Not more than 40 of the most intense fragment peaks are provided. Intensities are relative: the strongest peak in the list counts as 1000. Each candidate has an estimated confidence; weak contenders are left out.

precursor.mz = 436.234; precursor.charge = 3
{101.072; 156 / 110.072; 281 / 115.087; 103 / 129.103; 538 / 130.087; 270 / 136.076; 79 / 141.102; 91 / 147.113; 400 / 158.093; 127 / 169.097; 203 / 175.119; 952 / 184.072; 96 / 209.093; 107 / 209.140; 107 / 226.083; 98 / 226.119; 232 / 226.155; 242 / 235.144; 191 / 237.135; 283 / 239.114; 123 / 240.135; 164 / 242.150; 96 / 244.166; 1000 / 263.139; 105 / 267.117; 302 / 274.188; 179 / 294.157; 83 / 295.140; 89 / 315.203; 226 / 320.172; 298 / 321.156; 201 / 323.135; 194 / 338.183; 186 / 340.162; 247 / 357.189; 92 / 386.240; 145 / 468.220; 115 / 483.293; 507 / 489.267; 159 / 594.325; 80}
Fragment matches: 101.072 = imm. Q, 129.103 = y1-H2O, 130.087 = y1-NH3, 147.113 = y1, 226.155 = y2-H2O, 240.135 = PAA internal, 242.150 = y5^2+, 244.166 = y2, 315.203 = y3, 340.162 = b3-NH3, 357.189 = b3, 386.240 = y4, 468.220 = PQNQ internal, 483.293 = y5, 594.325 = y6-NH3
Match: NNKPQNQPAAPK
Confidence in the match: 98%
Explained intensity: 47%

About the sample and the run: The sample was taken from Staphylococcus aureus. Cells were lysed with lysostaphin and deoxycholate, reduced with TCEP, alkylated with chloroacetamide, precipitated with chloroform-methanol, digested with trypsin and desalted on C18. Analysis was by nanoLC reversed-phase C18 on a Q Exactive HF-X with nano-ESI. Conditions of this sample: strain: SA191REV (sequence type 239); material: cells; medium: LB. Protease used: trypsin.